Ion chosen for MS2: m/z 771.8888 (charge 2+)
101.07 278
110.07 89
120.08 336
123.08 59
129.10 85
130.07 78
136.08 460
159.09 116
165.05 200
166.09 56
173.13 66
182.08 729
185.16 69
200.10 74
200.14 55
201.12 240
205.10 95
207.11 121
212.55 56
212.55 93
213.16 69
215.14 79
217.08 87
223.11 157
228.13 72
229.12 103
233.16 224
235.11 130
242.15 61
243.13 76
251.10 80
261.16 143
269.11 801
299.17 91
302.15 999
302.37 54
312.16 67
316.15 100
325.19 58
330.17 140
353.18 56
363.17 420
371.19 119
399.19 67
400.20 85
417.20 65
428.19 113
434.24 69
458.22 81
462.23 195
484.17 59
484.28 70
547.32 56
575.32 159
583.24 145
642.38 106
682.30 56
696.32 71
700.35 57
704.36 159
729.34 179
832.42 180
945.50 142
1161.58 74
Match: YAQVLEQLTDLSY (0.99)
Formula: C70H107N15O24; Calculated monoisotopic mass: 1541.7613 Da; Bonds covered: 10 of 12; Observed mass: 1541.763 Da; Specificity: one end was not made by the enzyme; Residues the ladder does not order: Y1-A2, T9-D10
Marked peaks:
101.07: immonium Q
136.08: immonium Y
182.08: y1
207.11: a2
235.11: b2
251.10: y2-H2O
269.11: y2
299.17: internal AQV
312.16: internal LTD-H2O
316.15: internal DLS
330.17: internal LTD
353.18: internal LEQ-H2O
363.17: b3
371.19: internal LEQ
417.20: internal TDLS
434.24: a4
458.22: internal QLTD
462.23: b4
484.28: internal LEQL
547.32: a5
575.32: b5
704.36: b6
832.42: b7
945.50: b8
1161.58: b10

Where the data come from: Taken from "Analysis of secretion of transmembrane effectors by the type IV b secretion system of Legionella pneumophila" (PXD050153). organism=Legionella pneumophila. Enzyme: trypsin. Mass spectrometer: Q Exactive. Fragmentation method: HCD.